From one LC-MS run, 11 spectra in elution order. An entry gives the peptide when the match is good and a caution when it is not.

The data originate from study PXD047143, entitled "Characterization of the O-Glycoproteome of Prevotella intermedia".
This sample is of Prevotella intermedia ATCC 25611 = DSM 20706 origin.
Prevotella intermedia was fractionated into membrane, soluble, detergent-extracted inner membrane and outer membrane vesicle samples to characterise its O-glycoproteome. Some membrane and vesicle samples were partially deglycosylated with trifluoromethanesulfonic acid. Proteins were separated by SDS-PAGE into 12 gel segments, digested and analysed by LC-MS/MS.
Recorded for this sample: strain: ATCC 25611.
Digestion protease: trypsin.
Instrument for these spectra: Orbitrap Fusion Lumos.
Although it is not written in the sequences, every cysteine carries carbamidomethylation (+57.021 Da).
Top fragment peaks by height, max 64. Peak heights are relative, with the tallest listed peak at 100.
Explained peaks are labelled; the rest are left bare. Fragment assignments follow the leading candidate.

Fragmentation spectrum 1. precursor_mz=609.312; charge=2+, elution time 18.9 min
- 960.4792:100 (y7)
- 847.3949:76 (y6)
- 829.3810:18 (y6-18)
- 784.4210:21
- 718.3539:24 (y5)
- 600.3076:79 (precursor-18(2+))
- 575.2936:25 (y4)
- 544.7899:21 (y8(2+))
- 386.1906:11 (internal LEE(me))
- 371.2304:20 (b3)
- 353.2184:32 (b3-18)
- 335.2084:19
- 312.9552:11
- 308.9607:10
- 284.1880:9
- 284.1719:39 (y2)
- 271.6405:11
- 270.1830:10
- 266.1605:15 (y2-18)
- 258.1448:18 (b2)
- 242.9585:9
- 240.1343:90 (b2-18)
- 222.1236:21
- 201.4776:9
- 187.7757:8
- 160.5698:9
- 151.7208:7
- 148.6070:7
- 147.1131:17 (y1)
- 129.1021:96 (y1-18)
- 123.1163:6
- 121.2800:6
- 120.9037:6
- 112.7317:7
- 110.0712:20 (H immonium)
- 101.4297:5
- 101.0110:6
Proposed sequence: EKLEE(me)YQHK
Probability: 85%
Precursor neutral mass: 1216.609 Da; Stretches of unproven order: Y6-Q7

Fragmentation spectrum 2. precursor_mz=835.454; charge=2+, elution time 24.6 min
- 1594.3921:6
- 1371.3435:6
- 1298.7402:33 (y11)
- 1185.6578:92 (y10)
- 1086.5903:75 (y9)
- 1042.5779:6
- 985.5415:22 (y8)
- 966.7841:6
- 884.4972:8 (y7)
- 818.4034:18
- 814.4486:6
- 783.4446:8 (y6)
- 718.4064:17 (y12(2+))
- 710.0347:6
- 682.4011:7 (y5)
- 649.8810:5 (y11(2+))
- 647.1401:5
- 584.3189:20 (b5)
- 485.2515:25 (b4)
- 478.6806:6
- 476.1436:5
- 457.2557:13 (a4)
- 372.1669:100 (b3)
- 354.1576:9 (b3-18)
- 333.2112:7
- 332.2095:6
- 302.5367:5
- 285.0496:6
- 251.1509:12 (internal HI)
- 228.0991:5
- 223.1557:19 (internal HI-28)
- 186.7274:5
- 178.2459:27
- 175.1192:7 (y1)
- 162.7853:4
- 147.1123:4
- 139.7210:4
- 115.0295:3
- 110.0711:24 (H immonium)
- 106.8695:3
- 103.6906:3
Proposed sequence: YAHIVTTTTHK(fo)TLR
Probability: 85%
Next best: YAHIVTTTTHKT(fo)LR (confidence 5%)
The site of the modification is ambiguous.
Taxon: Prevotella intermedia; Precursor neutral mass: 1668.893 Da; Stretches of unproven order: Y1-A2, H10-L13

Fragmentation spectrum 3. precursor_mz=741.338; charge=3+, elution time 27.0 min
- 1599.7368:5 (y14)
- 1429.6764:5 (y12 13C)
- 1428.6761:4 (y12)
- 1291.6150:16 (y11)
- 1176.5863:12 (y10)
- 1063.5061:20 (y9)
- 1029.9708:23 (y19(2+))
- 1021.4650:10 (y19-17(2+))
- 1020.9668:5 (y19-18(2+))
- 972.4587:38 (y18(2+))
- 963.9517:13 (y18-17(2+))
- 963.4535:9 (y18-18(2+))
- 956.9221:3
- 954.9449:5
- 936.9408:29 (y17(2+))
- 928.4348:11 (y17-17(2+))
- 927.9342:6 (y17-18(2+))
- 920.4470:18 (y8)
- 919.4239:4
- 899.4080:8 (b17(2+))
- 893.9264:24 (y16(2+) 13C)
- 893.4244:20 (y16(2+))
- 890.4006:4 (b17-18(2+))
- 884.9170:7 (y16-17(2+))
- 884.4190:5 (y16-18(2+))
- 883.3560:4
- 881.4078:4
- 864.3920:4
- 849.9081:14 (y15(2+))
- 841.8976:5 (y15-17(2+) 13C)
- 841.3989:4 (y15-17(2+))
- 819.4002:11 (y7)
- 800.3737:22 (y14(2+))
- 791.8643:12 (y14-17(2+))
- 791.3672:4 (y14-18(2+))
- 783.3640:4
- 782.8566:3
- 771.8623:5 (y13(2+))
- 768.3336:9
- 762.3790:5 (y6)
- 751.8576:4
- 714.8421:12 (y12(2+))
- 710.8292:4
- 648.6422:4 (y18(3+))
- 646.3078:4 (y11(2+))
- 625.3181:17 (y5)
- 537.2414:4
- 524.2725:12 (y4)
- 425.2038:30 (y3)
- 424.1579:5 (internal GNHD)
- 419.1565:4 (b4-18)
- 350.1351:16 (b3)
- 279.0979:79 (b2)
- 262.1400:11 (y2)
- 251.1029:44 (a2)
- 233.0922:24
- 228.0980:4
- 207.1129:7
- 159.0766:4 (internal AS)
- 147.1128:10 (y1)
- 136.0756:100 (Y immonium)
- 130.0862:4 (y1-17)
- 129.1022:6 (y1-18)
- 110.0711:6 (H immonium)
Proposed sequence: YDASSVGNHDIE(me)TGHTVYDK
Probability: 90%
Precursor neutral mass: 2220.992 Da; Stretches of unproven order: none

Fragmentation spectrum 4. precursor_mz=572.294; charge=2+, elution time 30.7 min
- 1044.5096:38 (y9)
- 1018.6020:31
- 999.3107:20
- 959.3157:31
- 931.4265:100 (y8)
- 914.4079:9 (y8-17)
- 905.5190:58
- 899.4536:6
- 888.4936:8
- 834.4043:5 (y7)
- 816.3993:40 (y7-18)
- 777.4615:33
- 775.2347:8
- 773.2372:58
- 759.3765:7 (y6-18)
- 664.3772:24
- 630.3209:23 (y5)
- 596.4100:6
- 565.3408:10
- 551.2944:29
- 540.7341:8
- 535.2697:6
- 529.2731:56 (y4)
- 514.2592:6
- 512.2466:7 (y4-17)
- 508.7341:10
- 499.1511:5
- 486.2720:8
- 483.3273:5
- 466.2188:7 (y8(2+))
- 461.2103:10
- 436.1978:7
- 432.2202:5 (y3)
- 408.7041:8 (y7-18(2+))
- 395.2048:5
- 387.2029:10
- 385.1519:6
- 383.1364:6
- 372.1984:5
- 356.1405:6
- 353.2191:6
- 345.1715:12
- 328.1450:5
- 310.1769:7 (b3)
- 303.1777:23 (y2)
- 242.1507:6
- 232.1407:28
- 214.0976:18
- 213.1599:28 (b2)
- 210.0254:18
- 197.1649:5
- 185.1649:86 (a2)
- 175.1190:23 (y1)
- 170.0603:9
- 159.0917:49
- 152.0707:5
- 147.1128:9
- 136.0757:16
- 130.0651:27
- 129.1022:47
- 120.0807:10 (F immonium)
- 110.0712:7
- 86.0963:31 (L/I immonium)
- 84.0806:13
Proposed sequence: VLD(-h2o)GFTPEQR
Probability: 25%
Next best: VLDGFT(-h2o)PEQR (confidence 10%)
The site of the modification is ambiguous.
Precursor neutral mass: 1142.573 Da

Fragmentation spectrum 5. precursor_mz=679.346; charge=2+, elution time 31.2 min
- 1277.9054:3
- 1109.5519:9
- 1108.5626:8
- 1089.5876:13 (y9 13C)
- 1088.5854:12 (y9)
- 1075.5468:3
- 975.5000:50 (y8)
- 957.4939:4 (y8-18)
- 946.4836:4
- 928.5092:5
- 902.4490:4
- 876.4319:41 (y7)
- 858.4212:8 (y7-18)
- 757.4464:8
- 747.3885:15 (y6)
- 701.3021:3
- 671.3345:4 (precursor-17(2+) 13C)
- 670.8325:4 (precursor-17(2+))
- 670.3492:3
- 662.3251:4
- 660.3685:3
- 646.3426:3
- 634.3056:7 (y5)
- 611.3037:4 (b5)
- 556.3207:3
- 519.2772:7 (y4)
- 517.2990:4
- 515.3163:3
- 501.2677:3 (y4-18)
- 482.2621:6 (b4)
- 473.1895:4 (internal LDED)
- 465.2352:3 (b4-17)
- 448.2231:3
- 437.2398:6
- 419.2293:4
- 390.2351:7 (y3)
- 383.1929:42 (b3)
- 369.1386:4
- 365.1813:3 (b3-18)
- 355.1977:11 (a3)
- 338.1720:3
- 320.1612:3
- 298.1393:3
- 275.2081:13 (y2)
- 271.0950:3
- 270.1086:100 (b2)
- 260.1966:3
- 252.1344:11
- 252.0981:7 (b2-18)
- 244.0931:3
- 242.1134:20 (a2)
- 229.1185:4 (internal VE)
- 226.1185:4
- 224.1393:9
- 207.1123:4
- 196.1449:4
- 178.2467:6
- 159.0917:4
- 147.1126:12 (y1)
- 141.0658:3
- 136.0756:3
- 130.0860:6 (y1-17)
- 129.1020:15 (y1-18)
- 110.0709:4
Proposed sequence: (+26)-ENIVELDEDKK
Probability: 90%
Precursor neutral mass: 1356.677 Da; Stretches of unproven order: E1-N2

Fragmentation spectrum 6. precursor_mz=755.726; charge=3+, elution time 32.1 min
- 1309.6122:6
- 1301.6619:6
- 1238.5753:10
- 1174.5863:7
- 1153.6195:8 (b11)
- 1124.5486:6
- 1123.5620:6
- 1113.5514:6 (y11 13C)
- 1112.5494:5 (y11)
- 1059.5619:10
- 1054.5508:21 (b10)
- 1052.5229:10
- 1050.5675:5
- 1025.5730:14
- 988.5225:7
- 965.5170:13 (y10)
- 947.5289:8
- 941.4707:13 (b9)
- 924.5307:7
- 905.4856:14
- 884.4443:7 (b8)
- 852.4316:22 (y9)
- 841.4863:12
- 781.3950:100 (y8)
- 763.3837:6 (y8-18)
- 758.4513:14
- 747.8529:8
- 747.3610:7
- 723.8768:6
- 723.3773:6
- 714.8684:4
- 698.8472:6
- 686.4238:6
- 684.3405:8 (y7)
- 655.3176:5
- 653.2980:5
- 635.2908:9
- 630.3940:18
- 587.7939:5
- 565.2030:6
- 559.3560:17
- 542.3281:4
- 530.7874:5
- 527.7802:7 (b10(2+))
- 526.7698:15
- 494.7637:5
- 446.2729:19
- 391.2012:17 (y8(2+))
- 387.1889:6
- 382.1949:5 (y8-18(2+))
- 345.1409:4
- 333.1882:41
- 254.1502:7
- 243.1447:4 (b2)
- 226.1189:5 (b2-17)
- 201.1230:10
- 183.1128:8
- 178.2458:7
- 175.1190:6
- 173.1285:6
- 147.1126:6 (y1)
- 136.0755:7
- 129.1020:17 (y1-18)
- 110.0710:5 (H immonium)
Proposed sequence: NKE(me)NLEAAGIVM(ox)LAPGTGQGHK
Probability: 20%
Next best: NKENLE(me)AAGIVM(ox)LAPGTGQGHK (confidence 20%)
The site of the modification is ambiguous.
Precursor neutral mass: 2264.156 Da

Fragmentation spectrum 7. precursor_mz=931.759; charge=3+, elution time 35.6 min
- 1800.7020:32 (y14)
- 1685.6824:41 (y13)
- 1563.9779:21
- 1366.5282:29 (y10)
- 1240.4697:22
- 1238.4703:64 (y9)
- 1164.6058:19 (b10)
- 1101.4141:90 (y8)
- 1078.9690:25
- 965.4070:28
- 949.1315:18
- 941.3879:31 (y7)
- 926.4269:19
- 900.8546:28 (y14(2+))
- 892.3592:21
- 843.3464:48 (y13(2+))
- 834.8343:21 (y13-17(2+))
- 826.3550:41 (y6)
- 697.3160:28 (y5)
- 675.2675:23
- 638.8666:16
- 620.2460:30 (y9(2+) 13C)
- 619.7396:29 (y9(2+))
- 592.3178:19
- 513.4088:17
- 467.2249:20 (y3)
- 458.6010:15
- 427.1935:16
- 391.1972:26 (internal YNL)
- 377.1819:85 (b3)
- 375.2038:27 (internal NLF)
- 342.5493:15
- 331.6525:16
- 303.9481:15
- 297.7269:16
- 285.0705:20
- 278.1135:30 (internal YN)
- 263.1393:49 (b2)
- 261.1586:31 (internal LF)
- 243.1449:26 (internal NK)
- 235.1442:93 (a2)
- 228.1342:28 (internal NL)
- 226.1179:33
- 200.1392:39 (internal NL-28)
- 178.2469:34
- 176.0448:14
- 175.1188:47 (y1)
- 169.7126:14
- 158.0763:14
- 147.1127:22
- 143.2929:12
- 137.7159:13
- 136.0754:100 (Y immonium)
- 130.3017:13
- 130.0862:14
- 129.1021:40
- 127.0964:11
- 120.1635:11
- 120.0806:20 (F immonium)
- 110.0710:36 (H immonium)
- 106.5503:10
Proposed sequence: VYNLFLNKDGYVQHCDETEYER with an M+1 precursor
Probability: 99%
Precursor neutral mass: 2792.255 Da (M+1 peak); Stretches of unproven order: V1-Y2, L4-K8, Y11-V12, T18-E19, Y20-E21

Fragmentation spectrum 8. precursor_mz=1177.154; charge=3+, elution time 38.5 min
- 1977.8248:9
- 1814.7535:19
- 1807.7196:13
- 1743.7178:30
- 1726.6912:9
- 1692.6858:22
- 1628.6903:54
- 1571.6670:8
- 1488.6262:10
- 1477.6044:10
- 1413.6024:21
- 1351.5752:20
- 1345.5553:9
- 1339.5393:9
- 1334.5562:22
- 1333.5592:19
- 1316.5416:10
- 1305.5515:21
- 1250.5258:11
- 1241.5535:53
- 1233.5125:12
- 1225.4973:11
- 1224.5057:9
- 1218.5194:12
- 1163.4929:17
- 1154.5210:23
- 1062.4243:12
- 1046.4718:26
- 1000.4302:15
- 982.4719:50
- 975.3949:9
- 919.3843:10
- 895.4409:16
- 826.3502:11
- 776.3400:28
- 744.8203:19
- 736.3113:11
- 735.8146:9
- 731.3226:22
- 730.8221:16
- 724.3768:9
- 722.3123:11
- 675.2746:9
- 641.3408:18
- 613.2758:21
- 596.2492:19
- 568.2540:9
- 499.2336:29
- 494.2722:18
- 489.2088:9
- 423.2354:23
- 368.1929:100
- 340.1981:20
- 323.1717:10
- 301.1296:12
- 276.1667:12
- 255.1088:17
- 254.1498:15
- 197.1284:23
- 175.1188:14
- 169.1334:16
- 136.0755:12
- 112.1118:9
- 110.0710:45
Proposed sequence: unassigned
Precursor neutral mass: 3528.440 Da

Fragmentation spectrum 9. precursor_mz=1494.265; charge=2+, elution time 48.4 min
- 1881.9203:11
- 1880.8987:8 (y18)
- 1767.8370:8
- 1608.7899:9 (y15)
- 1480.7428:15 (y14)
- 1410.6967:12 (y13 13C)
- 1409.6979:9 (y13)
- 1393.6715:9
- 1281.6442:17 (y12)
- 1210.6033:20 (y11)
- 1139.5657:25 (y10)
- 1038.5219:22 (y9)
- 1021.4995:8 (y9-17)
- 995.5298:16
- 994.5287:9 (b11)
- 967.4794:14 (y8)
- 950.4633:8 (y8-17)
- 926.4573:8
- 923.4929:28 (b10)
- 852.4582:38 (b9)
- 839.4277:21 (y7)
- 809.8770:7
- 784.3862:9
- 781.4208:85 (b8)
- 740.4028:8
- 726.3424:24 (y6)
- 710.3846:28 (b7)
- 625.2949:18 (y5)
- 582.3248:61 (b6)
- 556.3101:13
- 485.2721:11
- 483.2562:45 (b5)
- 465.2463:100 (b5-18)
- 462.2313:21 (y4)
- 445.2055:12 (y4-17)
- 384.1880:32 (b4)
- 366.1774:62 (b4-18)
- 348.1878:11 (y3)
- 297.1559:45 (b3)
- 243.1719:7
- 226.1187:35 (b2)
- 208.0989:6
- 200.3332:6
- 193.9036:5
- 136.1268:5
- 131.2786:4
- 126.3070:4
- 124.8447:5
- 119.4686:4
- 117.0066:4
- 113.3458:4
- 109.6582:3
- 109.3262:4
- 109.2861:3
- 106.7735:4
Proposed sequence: (+26)-AQASVVQAAAALNSAQAQAATAQLTYNNSK
Probability: 90%
Precursor neutral mass: 2986.515 Da; Stretches of unproven order: A1-Q2, N13-A15, N28-K30

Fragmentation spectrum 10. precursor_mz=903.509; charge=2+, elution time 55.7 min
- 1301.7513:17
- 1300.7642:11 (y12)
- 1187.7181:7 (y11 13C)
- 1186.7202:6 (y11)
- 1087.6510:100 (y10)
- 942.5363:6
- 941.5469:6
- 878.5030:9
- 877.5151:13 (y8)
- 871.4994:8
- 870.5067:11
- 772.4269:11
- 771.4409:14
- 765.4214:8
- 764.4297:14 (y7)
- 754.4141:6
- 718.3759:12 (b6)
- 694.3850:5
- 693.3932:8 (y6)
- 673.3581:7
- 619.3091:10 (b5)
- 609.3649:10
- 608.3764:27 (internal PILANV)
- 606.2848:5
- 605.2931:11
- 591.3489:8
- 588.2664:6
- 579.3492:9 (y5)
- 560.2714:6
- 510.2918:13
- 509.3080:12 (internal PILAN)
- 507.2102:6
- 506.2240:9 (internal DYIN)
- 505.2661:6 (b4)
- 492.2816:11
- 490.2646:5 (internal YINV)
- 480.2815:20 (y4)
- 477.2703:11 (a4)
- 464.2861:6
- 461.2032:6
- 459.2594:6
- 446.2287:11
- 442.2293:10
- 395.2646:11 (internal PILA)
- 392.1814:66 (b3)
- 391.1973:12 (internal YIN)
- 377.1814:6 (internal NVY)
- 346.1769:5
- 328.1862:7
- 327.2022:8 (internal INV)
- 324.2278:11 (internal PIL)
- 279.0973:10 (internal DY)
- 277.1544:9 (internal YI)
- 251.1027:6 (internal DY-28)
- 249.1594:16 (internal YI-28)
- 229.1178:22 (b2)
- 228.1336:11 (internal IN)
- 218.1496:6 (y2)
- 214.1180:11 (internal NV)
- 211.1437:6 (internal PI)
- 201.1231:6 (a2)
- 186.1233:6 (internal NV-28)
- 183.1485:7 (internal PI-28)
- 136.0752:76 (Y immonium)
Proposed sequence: LDYINVPILANVYVAK with an M+1 precursor
Probability: 75%
Next best: LDYIN(deam)VPILANVYVAK (confidence 15%)
The 1 Da shift has two readings: isotope or deamidation.
Precursor neutral mass: 1805.003 Da (M+1 peak)

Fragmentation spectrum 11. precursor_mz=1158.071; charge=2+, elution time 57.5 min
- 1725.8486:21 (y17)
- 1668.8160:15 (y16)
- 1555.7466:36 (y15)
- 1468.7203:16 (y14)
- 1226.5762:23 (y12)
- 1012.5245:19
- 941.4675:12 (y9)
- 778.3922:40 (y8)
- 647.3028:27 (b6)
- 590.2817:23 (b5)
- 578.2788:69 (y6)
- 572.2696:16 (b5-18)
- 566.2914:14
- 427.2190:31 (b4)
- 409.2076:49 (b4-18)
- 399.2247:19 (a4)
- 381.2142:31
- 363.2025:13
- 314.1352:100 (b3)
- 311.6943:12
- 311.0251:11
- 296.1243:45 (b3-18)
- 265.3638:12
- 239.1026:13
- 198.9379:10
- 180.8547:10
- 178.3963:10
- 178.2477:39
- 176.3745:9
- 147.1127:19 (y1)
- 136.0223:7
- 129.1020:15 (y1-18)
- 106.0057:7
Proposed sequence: (+26)-EGTLYGISLEGDLYSISTADGK
Probability: 85%
Precursor neutral mass: 2314.127 Da; Stretches of unproven order: E1-T3, L9-E10, G11-L13, S15-I16, S17-G21